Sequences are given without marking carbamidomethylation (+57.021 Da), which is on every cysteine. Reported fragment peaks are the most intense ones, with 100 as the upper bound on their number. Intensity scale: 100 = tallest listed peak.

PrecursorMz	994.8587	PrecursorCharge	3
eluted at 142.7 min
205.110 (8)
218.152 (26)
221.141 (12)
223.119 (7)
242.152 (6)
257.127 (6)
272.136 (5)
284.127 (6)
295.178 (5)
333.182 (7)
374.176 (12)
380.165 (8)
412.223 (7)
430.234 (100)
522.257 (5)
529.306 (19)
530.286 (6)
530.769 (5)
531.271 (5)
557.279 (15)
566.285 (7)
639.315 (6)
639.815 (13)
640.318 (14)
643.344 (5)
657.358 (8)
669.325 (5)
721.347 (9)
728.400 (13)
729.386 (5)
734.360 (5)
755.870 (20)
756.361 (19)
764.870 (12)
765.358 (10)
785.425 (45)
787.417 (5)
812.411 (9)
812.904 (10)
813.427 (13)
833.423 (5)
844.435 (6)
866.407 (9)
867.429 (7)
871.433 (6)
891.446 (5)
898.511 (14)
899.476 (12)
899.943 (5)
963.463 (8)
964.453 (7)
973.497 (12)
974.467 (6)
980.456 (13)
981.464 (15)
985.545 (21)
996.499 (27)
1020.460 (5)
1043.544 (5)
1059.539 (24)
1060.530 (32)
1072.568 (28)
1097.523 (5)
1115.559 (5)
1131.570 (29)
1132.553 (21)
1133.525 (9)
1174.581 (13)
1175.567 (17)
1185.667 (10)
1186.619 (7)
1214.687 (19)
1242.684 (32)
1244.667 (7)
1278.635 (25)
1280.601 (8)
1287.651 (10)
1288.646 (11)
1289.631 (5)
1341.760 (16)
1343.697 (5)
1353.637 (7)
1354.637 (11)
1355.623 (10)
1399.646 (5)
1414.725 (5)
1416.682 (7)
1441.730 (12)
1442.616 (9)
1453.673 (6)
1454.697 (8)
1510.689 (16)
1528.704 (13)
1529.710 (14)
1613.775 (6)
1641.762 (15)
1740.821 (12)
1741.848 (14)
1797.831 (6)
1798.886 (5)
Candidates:
  DRPFTNLESAFYSIVGLSSLGAQVPDAK (99%)
Elemental formula: C134H208N34O43 | Theoretical neutral mass: 2981.5135 Da | Matched intensity: 54% | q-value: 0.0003 | Protein match: Dolichyl-diphosphooligosaccharide--protein glycosyltransferase subunit 2 (RPN2, P04844) | Position in protein: 42-69 | Species: Homo sapiens | Neutral mass: 2981.554 Da | Specificity: one end was not made by the enzyme | Order not shown by the fragments: D1-R2, P3-L7, A27-K28
Peak assignments:
y2: 218.152
int(LGA): 242.152
int(GAQ): 257.127
b2: 272.136
int(PDA): 284.127
y3: 333.182
y4-H2O: 412.223
y4: 430.234
b9-NH3 2+: 522.257
y5: 529.306
b9 2+: 530.769
b9 2+ M+1: 531.271
b10-H2O 2+: 557.279
b10 2+: 566.285
b11 2+: 639.815
b11 2+ M+1: 640.318
y6: 657.358
b12 2+: 721.347
y7: 728.400
b13-H2O 2+: 755.870
b13-NH3 2+: 756.361
b13 2+: 764.870
y8: 785.425
b14-H2O 2+: 812.411
b14-NH3 2+: 812.904
b7: 844.435
y9: 898.511
b8: 973.497
y10: 985.545
b9: 1060.530
y11: 1072.568
b10: 1131.570
y12: 1185.667
y13: 1242.684
b11: 1278.635
y14: 1341.760
b13-H2O: 1510.689
b13: 1528.704
b13 M+1: 1529.710

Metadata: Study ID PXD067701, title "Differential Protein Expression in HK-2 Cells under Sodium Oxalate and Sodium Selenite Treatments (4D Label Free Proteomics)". Organism: Homo sapiens. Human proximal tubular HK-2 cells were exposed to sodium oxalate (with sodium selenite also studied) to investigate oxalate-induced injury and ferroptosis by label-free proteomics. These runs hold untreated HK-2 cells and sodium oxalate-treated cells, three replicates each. The sample: strain: HK-2; material: cells; treatment: sodium oxalate. Digestion: trypsin. Instrument used: Q Exactive. Fragmentation used: HCD.